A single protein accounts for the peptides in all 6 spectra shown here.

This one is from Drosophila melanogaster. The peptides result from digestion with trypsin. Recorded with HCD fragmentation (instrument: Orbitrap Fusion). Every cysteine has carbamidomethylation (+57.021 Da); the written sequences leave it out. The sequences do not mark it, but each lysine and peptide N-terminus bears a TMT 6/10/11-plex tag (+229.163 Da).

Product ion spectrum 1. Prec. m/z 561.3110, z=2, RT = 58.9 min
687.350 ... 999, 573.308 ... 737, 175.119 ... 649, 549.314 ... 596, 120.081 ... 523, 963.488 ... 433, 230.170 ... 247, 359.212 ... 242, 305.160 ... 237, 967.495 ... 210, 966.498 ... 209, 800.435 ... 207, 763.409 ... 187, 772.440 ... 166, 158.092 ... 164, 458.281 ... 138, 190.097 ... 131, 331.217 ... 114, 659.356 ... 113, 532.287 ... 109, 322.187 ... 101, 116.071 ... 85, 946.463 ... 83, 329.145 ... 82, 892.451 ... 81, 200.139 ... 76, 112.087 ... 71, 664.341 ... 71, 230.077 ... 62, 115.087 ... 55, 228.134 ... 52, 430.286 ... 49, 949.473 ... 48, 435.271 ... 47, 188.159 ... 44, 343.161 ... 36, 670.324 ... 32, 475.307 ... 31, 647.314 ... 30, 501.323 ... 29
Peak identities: 175.119 = y1 +R; 322.187 = y2 +F; 435.271 = y3 +I; 549.314 = y4 +N; 664.341 = y5 +D; 763.409 = y6 +V; 359.212 = b1 +E; 458.281 = b2 +V; 573.308 = b3 +D; 687.350 = b4 +N; 800.435 = b5 +I; 158.092 = y1-NH3; 305.160 = y2-NH3; 532.287 = y4-NH3; 647.314 = y5-NH3; 670.324 = b4-NH3; 331.217 = a1; 430.286 = a2; 659.356 = a4; 772.440 = a5; 200.139 = int(NI-CO); 228.134 = int(NI); 230.077 = int(DN); 329.145 = int(VDN); 343.161 = int(DNI); 112.087 = imm(R-NH3); 120.081 = imm(F); 230.170 = cleaved tag
Putative IDs:
- EVDNIFR - 99%

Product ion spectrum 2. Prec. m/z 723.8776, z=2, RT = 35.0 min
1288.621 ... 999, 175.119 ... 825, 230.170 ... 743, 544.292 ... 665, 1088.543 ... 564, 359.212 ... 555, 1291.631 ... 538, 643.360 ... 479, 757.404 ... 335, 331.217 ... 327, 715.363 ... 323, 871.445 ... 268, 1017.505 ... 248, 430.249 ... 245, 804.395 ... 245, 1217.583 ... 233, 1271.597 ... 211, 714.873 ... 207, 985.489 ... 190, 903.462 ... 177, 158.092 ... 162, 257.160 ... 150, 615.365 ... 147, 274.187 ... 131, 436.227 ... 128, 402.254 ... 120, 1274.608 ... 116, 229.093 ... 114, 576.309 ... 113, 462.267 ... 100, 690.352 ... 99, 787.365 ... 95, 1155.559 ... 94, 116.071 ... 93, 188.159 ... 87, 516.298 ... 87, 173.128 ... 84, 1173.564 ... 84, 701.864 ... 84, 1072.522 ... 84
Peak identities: 175.119 = y1 +R; 274.187 = y2 +V; 462.267 = y4 +ST; 576.309 = y5 +N; 690.352 = y6 +N; 804.395 = y7 +N; 903.462 = y8 +V; 1017.505 = y9 +N; 1088.543 = y10 +A; 359.212 = b1 +E; 430.249 = b2 +A; 544.292 = b3 +N; 643.360 = b4 +V; 757.404 = b5 +N; 871.445 = b6 +N; 985.489 = b7 +N; 1072.522 = b8 +S; 1173.564 = b9 +T; 158.092 = y1-NH3; 257.160 = y2-NH3; 787.365 = y7-NH3; 1155.559 = b9-H2O; 331.217 = a1; 402.254 = a2; 516.298 = a3; 615.365 = a4; 714.873 = prec-H2O(2+); 715.363 = prec-NH3(2+); 229.093 = int(NN); 230.170 = cleaved tag
Putative IDs:
- EANVNNNSTVR - 99%

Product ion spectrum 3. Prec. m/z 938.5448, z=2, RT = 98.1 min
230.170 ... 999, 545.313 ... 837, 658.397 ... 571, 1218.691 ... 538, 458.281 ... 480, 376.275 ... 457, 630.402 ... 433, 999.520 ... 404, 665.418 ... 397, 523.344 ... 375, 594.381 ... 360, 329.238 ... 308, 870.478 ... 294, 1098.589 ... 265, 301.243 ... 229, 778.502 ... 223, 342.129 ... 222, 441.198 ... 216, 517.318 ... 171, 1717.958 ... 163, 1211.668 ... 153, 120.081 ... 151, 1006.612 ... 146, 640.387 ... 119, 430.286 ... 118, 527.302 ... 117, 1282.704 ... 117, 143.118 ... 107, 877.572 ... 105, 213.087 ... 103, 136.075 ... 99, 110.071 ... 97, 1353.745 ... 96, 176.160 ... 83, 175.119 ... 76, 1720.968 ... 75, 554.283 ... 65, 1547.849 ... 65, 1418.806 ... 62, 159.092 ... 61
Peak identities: 376.275 = y1 +K; 523.344 = y2 +F; 594.381 = y3 +A; 665.418 = y4 +A; 778.502 = y5 +I; 877.572 = y6 +V; 1006.612 = y7 +E; 1218.691 = y9 +PD; 1418.806 = y11 +SL; 1547.849 = y12 +E; 329.238 = b1 +V; 458.281 = b2 +E; 545.313 = b3 +S; 658.397 = b4 +L; 870.478 = b6 +PD; 999.520 = b7 +E; 1098.589 = b8 +V; 1211.668 = b9 +I; 1282.704 = b10 +A; 1353.745 = b11 +A; 527.302 = b3-H2O; 640.387 = b4-H2O; 301.243 = a1; 430.286 = a2; 517.318 = a3; 630.402 = a4; 213.087 = int(PD); 342.129 = int(PDE); 441.198 = int(PDEV); 554.283 = int(PDEVI); 120.081 = imm(F); 230.170 = cleaved tag
Putative IDs:
- VESLPDEVIAAFK - 99%

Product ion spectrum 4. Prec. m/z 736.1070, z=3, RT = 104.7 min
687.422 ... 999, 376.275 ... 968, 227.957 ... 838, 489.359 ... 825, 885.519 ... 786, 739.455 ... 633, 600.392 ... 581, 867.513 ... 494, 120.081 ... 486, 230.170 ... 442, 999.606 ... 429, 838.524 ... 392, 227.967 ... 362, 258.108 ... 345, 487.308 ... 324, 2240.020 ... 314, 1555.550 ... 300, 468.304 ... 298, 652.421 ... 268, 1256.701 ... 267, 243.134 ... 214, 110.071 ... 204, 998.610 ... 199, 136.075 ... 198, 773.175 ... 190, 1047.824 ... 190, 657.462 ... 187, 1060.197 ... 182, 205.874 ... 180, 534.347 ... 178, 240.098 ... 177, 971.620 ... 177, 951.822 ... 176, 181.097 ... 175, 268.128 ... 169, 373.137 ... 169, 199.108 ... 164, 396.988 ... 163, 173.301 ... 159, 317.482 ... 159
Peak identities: 376.275 = y1 +K; 489.359 = y2 +L; 652.421 = y3 +Y; 739.455 = y4 +S; 838.524 = y5 +V; 487.308 = b3 +SLG; 600.392 = b4 +L; 687.422 = b5 +S; 885.519 = b7 +PT; 998.610 = b8 +I; 867.513 = b7-H2O; 181.097 = int(PT-H2O); 199.108 = int(PT); 240.098 = int(QE-H2O); 243.134 = int(EL); 258.108 = int(QE); 136.075 = imm(Y); 230.170 = cleaved tag
Putative IDs:
- SLGLSPTIQELVSYLK - 99%

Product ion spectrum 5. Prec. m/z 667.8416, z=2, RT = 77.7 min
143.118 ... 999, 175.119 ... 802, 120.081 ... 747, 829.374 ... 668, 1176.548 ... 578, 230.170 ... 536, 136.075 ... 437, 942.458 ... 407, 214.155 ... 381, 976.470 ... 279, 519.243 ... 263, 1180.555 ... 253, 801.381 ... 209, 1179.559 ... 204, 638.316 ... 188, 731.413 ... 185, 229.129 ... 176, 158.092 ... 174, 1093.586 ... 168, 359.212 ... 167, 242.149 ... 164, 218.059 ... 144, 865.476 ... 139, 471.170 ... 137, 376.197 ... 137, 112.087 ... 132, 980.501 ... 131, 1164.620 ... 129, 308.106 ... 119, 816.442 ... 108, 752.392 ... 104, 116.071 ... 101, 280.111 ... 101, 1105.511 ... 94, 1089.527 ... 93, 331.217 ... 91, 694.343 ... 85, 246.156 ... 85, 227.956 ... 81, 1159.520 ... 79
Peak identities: 175.119 = y1 +R; 246.156 = y2 +A; 816.442 = y6; 976.470 = y7 +C; 359.212 = b1 +E; 519.243 = b2 +C; 829.374 = b4 +FY; 942.458 = b5 +L; 1089.527 = b6 +F; 158.092 = y1-NH3; 229.129 = y2-NH3; 376.197 = y3-NH3; 331.217 = a1; 638.316 = a3; 801.381 = a4; 280.111 = int(CF-CO); 308.106 = int(CF); 471.170 = int(CFY); 112.087 = imm(R-NH3); 120.081 = imm(F); 136.075 = imm(Y); 230.170 = cleaved tag
Putative IDs:
- ECFYLFAR - 99%

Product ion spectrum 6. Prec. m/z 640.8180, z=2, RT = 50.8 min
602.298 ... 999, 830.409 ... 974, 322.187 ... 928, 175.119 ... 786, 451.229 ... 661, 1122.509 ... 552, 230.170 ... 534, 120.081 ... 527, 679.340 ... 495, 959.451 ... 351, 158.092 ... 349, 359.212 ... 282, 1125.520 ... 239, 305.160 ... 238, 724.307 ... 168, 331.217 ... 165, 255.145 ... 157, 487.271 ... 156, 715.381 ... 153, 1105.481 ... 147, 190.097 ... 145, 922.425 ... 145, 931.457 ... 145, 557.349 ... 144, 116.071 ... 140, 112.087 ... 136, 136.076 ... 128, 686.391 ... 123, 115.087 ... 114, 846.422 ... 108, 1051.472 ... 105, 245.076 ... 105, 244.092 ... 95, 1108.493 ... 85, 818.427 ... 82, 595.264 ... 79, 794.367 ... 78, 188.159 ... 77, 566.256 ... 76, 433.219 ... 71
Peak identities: 175.119 = y1 +R; 322.187 = y2 +F; 451.229 = y3 +E; 566.256 = y4 +D; 679.340 = y5 +I; 794.367 = y6 +D; 922.425 = y7 +Q; 359.212 = b1 +E; 487.271 = b2 +Q; 602.298 = b3 +D; 715.381 = b4 +I; 830.409 = b5 +D; 959.451 = b6 +E; 158.092 = y1-NH3; 305.160 = y2-NH3; 433.219 = y3-H2O; 331.217 = a1; 931.457 = a6; 244.092 = int(QD); 245.076 = int(DE); 112.087 = imm(R-NH3); 120.081 = imm(F); 230.170 = cleaved tag
Putative IDs:
- EQDIDEFR - 99%

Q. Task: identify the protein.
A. Myosin-2 essential light chain (Dmel\CG17272, Q9VDI3).

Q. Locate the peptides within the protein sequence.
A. EQDIDEFR (7-14), ECFYLFAR (15-22), SLGLSPTIQELVSYLK (38-53), VESLPDEVIAAFK (74-86), EVDNIFR (116-122), EANVNNNSTVR (123-133).

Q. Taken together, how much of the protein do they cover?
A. Sequence coverage is 42% (63 of 149 residues).